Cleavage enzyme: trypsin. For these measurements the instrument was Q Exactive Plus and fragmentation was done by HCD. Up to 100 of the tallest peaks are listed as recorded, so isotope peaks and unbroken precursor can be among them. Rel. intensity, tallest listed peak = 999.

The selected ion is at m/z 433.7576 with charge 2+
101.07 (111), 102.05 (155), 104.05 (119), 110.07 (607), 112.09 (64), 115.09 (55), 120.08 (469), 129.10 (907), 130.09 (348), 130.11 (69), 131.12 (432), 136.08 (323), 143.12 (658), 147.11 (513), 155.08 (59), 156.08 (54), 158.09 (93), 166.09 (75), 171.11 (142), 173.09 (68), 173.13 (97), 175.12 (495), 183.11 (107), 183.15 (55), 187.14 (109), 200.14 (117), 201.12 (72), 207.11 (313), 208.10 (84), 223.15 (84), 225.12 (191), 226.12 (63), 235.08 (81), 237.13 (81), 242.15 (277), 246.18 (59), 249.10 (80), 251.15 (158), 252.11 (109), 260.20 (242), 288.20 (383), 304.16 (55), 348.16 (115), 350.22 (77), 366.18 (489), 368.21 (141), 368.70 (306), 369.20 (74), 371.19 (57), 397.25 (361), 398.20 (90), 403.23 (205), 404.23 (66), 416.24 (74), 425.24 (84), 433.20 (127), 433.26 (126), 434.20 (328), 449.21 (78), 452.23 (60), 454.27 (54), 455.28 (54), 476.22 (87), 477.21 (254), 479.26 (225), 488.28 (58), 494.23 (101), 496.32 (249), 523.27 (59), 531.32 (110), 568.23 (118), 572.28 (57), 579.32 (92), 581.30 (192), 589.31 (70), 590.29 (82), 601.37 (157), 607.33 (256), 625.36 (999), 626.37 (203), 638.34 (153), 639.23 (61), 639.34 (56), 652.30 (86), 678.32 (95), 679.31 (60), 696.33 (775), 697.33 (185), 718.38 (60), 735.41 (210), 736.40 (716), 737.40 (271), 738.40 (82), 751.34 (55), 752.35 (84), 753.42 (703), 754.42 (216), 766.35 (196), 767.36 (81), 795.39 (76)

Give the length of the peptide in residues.
It has 7 residues.

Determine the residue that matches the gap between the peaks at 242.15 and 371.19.
It works out to 129.04, which fits glutamate (E) (residue mass 129.04).

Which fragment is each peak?
147.11 y_1+ | 260.20 y_2+ | 397.25 y_3+ | 496.32 y_4+ | 625.36 y_5+ | 753.42 y_6+ | 242.15 b_2+ | 371.19 b_3+ | 304.16 b_5++ | 129.10 y_1-H2O+ | 130.09 y_1-NH3+ | 735.41 y_6-H2O+ | 736.40 y_6-NH3+ | 368.21 y_6-H2O++ | 368.70 y_6-NH3++ | 225.12 b_2-NH3+ | 589.31 b_5-H2O+ | 590.29 b_5-NH3+ | 348.16 EVH-H2O internal | 350.22 VHI internal | 366.18 EVH internal | 479.26 EVHI internal | 494.23 QEVH internal | 101.07 imm(Q) | 102.05 imm(E) | 110.07 imm(H) | 130.11 y_1-H2O+ 13C | 369.20 y_6-NH3++ 13C | 626.37 y_5+ 13C | 737.40 y_6-NH3+ 13C | 738.40 y_6-NH3+ 13C2 | 754.42 y_6+ 13C

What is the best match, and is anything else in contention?
IQEVHIK
Certainty: confident, 99%